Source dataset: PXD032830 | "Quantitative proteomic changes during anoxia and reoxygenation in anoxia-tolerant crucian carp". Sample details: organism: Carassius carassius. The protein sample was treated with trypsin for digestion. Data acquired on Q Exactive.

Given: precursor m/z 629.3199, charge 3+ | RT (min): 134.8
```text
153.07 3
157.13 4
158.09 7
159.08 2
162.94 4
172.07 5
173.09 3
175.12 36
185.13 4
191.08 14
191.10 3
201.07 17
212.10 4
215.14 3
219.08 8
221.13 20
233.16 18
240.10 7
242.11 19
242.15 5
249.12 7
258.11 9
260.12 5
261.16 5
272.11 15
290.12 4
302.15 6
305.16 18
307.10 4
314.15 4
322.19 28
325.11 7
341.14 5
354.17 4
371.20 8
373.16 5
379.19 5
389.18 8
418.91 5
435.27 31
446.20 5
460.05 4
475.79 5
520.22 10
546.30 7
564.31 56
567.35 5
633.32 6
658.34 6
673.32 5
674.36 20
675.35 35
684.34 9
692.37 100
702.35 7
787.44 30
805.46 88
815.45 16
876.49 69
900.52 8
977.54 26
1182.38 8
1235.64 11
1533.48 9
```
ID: MSATFIGNSTAIQELFR
Conf.: very strong, 99%
Formula: C83H132N22O26S
Calculated mass: 1884.9404 Da
Precursor error: -1.3 ppm
Explained intensity: 83%
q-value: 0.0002
Residues whose order the peaks leave open: M1-S2, T4-I6, G7-S9
Interpreted peaks:
* 157.13 = int(AI-CO)
* 158.09 = y1-NH3
* 159.08 = int(SA)
* 172.07 = int(GN)
* 173.09 = int(AT)
* 175.12 = y1
* 185.13 = int(AI)
* 191.08 = a2
* 201.07 = b2-H2O
* 219.08 = b2
* 221.13 = int(TF-CO)
* 233.16 = int(FI-CO)
* 240.10 = int(QE-H2O)
* 242.11 = int(SAT-H2O)
* 242.15 = int(IQ)
* 249.12 = int(TF)
* 258.11 = int(QE)
* 260.12 = int(SAT)
* 261.16 = int(FI)
* 272.11 = b3-H2O
* 290.12 = b3
* 305.16 = y2-NH3
* 322.19 = y2
* 371.20 = int(IQE)
* 373.16 = b4-H2O
* 435.27 = y3
* 520.22 = b5-H2O
* 546.30 = y4-H2O
* 564.31 = y4
* 633.32 = b6-H2O
* 674.36 = y5-H2O
* 675.35 = y5-NH3
* 692.37 = y5
* 787.44 = y6-H2O
* 805.46 = y6
* 876.49 = y7
* 977.54 = y8
* 1235.64 = y11